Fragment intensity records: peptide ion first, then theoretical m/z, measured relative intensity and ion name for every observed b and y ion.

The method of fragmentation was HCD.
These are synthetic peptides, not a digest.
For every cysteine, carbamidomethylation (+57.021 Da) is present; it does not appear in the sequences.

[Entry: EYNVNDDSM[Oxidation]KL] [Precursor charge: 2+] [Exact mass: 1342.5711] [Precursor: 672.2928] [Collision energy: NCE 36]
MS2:
838.361 <1000> <y7>; 260.197 <886> <y2>; 293.113 <743> <b2>; 407.156 <514> <b3>; 494.264 <457> <y4>; 407.232 <428> <y3>;
724.318 <400> <y6>; 937.430 <343> <y8>; 609.291 <314> <y5>; 1051.472 <229> <y9>

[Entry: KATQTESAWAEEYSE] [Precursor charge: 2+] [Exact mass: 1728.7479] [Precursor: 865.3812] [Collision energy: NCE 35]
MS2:
235.092 <1000> <y2>; 817.405 <610> <b8>; 148.060 <410> <y1>; 1003.484 <360> <b9>; 1074.521 <240> <b10>; 1332.607 <170> <b12>;
502.246 <160> <b9++>; 1203.564 <150> <b11>; 398.156 <140> <y3>; 659.336 <140> <b6>; 537.764 <130> <b10++>; 746.368 <80> <b7>;
429.246 <70> <b4>; 301.187 <60> <b3>; 200.139 <50> <b2>; 602.286 <30> <b11++>

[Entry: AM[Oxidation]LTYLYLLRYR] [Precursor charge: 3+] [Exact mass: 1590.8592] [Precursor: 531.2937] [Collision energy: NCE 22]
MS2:
687.401 <1000> <y10++>; 630.859 <409> <y9++>; 219.080 <288> <b2>; 580.335 <121> <y8++>; 332.164 <61> <b3>; 498.803 <30> <y7++>;
760.918 <30> <y11++>; 433.212 <15> <b4>

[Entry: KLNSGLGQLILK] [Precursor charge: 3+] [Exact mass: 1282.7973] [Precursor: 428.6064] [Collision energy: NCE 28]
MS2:
500.283 <1000> <b5>; 671.445 <980> <y6>; 486.365 <450> <y4>; 260.197 <390> <y2>; 147.113 <340> <y1>; 373.281 <260> <y3>;
613.367 <260> <b6>; 798.447 <170> <b8>; 614.424 <120> <y5>; 443.261 <110> <b4>; 670.388 <100> <b7>; 242.186 <80> <b2>;
911.531 <80> <b9>; 784.529 <70> <y7>; 250.645 <60> <b5++>; 356.229 <60> <b3>; 456.269 <30> <b9++>; 243.686 <20> <y4++>;
307.187 <20> <b6++>; 307.715 <20> <y5++>; 335.698 <20> <b7++>; 392.768 <20> <y7++>; 1024.615 <20> <b10>; 222.134 <10> <b4++>;
399.727 <10> <b8++>; 841.551 <10> <y8>

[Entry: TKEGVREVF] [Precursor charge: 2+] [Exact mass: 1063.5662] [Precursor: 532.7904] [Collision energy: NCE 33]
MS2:
835.431 <1000> <y7>; 706.388 <540> <y6>; 166.086 <220> <y1>; 450.251 <190> <b8++>; 550.298 <100> <y4>; 400.717 <90> <b7++>;
230.150 <70> <b2>; 359.193 <50> <b3>; 649.367 <40> <y5>; 800.426 <40> <b7>; 899.495 <40> <b8>; 515.282 <30> <b5>;
671.383 <30> <b6>; 265.155 <20> <y2>

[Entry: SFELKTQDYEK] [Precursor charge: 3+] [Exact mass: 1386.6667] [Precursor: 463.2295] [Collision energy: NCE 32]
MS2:
783.352 <1000> <y6>; 456.227 <440> <y7++>; 147.113 <420> <y1>; 439.219 <390> <y3>; 235.108 <330> <b2>; 911.447 <330> <y7>;
512.769 <310> <y8++>; 554.246 <240> <y4>; 577.290 <210> <y9++>; 682.304 <210> <y5>; 276.155 <160> <y2>; 650.825 <110> <y10++>;
1024.531 <60> <y8>; 364.150 <40> <b3>

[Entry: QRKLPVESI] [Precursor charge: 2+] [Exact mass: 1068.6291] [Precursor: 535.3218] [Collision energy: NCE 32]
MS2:
526.346 <1000> <b4>; 219.134 <890> <y2>; 851.510 <740> <b7>; 722.467 <700> <b6>; 426.259 <580> <b7++>; 469.775 <550> <b8++>;
132.102 <420> <y1>; 544.298 <310> <y5>; 361.737 <290> <b6++>; 312.203 <150> <b5++>; 413.262 <140> <b3>; 348.177 <120> <y3>;
285.167 <100> <b2>; 938.542 <100> <b8>; 623.399 <50> <b5>; 263.677 <30> <b4++>; 657.382 <20> <y6>; 785.477 <20> <y7>;
941.578 <10> <y8>

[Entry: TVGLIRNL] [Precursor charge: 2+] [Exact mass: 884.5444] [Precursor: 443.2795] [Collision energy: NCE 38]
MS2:
685.436 <1000> <y6>; 201.123 <160> <b2>; 515.330 <130> <y4>; 132.102 <110> <y1>; 402.246 <90> <y3>; 258.145 <80> <b3>;
628.414 <40> <y5>; 784.504 <40> <y7>; 246.145 <30> <y2>; 640.414 <10> <b6>

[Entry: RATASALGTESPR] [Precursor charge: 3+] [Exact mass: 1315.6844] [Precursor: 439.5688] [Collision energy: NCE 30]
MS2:
558.299 <1000> <b6>; 646.315 <580> <y6>; 488.246 <220> <y4>; 359.204 <210> <y3>; 487.262 <190> <b5>; 589.294 <160> <y5>;
671.383 <120> <b7>; 728.405 <90> <b8>; 175.119 <60> <y1>; 272.172 <50> <y2>; 400.230 <50> <b4>; 759.400 <50> <y7>;
329.193 <30> <b3>; 336.195 <20> <b7++>; 295.151 <10> <y5++>

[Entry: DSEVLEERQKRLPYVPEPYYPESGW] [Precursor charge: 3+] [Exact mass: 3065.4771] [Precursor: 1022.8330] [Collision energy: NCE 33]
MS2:
575.246 <1000> <y5>; 1035.037 <470> <b17++>; 205.097 <450> <y1>; 1246.626 <370> <b20++>; 1165.095 <320> <b19++>; 262.119 <290> <y2>;
921.989 <280> <b15++>; 349.151 <230> <y3>; 738.309 <160> <y6>; 872.455 <80> <b14++>; 332.109 <60> <b3>; 1359.674 <60> <b22++>;
478.193 <50> <y4>; 998.425 <50> <y8>; 431.177 <40> <b4>; 970.515 <40> <b16++>; 1083.563 <40> <b18++>; 685.855 <30> <b11++>;
958.448 <20> <b8>; 1431.701 <20> <b24++>; 1432.716 <20> <y23++>; 1262.119 <10> <y20++>

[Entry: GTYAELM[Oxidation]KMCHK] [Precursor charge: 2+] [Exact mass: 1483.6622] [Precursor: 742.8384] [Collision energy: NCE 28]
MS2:
663.804 <1000> <y10++>; 963.457 <800> <y7>; 582.272 <600> <y9++>; 669.786 <600> <b11++>; 703.338 <600> <y5>; 850.373 <600> <y6>;
1092.500 <600> <y8>; 322.140 <400> <b3>; 393.177 <400> <b4>; 444.202 <400> <y3>; 575.243 <400> <y4>; 635.304 <400> <b6>;
1163.537 <400> <y9>; 1201.505 <400> <b10>; 147.113 <200> <y1>; 284.172 <200> <y2>; 522.219 <200> <b5>; 546.754 <200> <y8++>;
1041.474 <200> <b9>

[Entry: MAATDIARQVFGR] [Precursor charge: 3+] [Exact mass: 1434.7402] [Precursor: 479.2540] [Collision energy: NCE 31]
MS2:
617.339 <1000> <y11++>; 652.857 <1000> <y12++>; 473.783 <250> <y8++>; 581.820 <240> <y10++>; 203.085 <130> <b2>; 531.296 <120> <y9++>;
175.119 <40> <y1>; 274.122 <30> <b3>; 379.209 <30> <y3>; 417.241 <30> <y7++>; 606.336 <30> <y5>; 232.140 <20> <y2>;
478.277 <20> <y4>

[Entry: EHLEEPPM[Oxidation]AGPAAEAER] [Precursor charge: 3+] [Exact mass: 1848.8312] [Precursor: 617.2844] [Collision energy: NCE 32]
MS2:
743.368 <1000> <y7>; 871.427 <550> <y9>; 638.278 <490> <b5>; 735.331 <480> <b6>; 800.390 <480> <y8>; 575.278 <370> <y5>;
372.188 <350> <y7++>; 416.695 <300> <b7++>; 490.213 <290> <b8++>; 368.169 <270> <b6++>; 646.315 <260> <y6>; 267.109 <180> <b2>;
606.788 <170> <y12++>; 504.241 <130> <y4>; 375.199 <120> <y3>; 175.119 <110> <y1>; 380.193 <110> <b3>; 509.235 <100> <b4>;
558.261 <90> <y11++>; 1107.478 <70> <b10>; 979.419 <60> <b8>; 1018.462 <60> <y10>; 400.698 <50> <y8++>; 525.732 <50> <b9++>;
554.242 <50> <b10++>; 1050.456 <30> <b9>; 304.162 <20> <y2>; 832.384 <20> <b7>; 1115.515 <20> <y11>; 319.643 <10> <b5++>

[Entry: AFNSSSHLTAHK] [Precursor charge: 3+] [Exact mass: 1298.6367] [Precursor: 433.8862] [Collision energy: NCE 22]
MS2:
541.273 <1000> <y10++>; 484.251 <180> <y9++>; 614.807 <150> <y11++>; 219.113 <140> <b2>; 440.735 <50> <y8++>; 147.113 <20> <y1>;
456.257 <20> <y4>; 569.341 <20> <y5>; 793.432 <20> <y7>; 880.464 <20> <y8>; 284.172 <10> <y2>; 333.156 <10> <b3>;
397.219 <10> <y7++>; 706.399 <10> <y6>